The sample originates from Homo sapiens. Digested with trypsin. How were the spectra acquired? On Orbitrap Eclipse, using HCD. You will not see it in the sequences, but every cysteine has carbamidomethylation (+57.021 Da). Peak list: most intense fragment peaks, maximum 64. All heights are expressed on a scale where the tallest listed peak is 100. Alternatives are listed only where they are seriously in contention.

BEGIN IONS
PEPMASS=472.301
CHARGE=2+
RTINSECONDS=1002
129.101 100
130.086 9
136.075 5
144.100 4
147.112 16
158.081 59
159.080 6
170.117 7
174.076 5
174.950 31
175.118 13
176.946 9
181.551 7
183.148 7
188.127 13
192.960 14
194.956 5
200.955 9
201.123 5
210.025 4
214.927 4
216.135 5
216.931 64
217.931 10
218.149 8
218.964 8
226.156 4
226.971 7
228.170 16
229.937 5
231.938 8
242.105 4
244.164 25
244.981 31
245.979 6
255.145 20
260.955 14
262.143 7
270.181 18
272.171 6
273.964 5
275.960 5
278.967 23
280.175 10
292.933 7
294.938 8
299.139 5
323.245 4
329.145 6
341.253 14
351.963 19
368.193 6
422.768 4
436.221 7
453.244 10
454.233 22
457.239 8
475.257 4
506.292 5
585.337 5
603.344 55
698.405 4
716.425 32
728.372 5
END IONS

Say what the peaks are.
y1+ +K at 147.112, y5+ at 506.292, y6+ +P at 603.344, y7+ +L at 716.425, y8++ +K at 422.768, b2+ +VK at 228.170, b3+ +L at 341.253, y1-H2O+ at 129.101, y1-NH3+ at 130.086, y6-H2O+ at 585.337, b3-H2O+ at 323.245

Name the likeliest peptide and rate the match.
VKLPSGSKK [very strong]

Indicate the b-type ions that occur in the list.
b2 and b3.

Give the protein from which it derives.
Large ribosomal subunit protein uL2 (RPL8, P62917), residues 148 to 156.

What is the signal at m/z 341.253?
For m/z 341.253, the assignment is b3+: the first 3 residues (VKL), charge 1+.

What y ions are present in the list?
y1, y5, y6, y7 and y8.